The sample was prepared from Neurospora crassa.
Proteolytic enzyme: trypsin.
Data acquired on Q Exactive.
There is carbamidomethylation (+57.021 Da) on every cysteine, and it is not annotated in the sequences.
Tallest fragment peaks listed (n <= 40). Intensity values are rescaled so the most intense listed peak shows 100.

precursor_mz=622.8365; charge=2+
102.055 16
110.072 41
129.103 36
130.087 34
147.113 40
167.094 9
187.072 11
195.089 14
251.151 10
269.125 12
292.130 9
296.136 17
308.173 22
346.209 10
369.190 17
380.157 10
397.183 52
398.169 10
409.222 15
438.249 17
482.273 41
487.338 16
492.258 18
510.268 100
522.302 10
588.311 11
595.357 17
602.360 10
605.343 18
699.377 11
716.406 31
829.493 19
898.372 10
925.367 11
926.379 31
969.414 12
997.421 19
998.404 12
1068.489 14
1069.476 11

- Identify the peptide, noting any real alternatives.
  EGTQINDALRK, 99%

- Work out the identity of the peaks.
  y1 at 147.113; y1-H2O at 129.103; y1-NH3 at 130.087; y6 at 716.406; y7 at 829.493; a1 at 102.055; y4 at 487.338; b2 at 187.072; y6-NH3 at 699.377; b4-H2O at 398.169; y5 at 602.360